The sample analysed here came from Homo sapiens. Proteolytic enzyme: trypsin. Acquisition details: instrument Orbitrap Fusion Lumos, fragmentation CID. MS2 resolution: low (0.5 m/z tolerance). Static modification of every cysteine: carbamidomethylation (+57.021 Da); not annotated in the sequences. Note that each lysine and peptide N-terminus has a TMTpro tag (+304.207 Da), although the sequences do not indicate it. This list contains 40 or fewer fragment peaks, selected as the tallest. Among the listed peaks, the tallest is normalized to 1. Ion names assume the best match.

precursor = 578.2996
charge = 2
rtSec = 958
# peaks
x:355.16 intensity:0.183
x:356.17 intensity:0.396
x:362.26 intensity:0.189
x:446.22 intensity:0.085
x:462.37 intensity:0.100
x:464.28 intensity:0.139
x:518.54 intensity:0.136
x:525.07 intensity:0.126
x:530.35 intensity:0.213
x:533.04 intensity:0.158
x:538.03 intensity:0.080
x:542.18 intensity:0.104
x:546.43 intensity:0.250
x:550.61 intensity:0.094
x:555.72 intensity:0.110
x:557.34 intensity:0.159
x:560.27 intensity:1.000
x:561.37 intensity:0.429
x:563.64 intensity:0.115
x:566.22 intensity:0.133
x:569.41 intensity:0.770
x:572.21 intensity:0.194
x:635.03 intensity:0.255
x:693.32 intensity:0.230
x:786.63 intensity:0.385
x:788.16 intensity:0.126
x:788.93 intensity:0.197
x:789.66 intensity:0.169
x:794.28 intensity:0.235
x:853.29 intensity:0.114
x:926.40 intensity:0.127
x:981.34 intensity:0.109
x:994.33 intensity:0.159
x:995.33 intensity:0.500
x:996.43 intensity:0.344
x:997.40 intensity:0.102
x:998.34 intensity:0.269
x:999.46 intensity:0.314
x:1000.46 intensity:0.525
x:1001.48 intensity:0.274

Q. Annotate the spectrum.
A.
794.28 → y6
362.26 → b1
530.35 → b3
693.32 → b4
853.29 → b5
981.34 → b6
446.22 → y3-NH3
569.41 → parent-H2O 2+

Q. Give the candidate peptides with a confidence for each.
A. GPAYCQR
How sure: 98%

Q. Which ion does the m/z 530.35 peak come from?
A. The annotation at m/z 530.35 is b3, which stands for the first 3 residues (GPA), charge 1+.

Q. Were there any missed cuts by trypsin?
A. None present.